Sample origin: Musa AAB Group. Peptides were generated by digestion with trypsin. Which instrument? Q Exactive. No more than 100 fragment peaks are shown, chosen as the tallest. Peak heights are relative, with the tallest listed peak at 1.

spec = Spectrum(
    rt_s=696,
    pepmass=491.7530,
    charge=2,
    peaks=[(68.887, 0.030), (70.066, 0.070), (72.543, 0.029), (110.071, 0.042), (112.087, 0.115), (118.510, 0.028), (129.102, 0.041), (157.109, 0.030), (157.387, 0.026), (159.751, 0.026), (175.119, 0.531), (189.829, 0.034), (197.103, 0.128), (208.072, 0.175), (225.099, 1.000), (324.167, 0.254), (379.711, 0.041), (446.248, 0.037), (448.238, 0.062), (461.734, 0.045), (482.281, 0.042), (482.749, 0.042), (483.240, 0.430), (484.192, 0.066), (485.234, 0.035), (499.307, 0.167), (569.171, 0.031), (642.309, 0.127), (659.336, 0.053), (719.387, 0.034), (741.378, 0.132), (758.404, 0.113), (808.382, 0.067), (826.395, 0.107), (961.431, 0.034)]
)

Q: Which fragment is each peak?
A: 70.066 = imm P, 110.071 = imm H, 112.087 = imm R-NH3, 157.109 = y1-H2O, 175.119 = y1, 197.103 = a2, 225.099 = b2, 324.167 = b3, 379.711 = y6 2+, 448.238 = y7 2+, 482.281 = y4-NH3, 482.749 = p-H2O 2+, 483.240 = p-NH3 2+, 484.192 = b4, 499.307 = y4, 642.309 = y5-NH3, 659.336 = y5, 741.378 = y6-NH3, 758.404 = y6, 808.382 = b7

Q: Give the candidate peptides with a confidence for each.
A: SHVC[+57.0215]PARR
Confidence: 99%

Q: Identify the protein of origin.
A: chitinase (MUK42_07715, A0A9E7E8B4, Musa troglodytarum), residues 303 to 310.